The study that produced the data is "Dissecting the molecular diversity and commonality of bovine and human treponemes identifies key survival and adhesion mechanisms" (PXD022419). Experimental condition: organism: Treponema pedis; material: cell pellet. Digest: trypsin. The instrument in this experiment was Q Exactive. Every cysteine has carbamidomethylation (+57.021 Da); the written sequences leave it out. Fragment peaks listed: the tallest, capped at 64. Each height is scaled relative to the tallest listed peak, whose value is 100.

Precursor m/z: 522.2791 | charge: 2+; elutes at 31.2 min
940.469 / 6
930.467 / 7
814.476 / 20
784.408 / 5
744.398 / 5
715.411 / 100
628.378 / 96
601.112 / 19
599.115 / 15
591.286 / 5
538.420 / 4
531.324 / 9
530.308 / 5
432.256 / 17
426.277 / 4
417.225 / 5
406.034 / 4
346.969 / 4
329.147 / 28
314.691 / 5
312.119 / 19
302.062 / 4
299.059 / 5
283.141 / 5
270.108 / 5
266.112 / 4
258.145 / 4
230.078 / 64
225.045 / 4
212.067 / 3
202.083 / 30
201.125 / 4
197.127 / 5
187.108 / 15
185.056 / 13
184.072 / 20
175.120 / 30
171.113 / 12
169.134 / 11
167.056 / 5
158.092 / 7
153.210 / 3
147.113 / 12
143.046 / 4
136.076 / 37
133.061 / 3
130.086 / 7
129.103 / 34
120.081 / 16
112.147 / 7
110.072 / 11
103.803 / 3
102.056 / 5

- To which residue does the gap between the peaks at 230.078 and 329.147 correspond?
  Between the peaks lies a gap of 99.069, matching valine (V), for which the residue mass is 99.068.

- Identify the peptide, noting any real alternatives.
  NDVSPVSGLR
Estimated confidence: high

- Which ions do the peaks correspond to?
  175.120,y1
432.256,y4
531.324,y5
628.378,y6
314.691,y6^2+
715.411,y7
814.476,y8
230.078,b2
329.147,b3
158.092,y1-NH3
212.067,b2-H2O
312.119,b3-NH3
202.083,a2
169.134,internal PV-CO
171.113,internal GL
187.108,internal VS
197.127,internal PV
258.145,internal SGL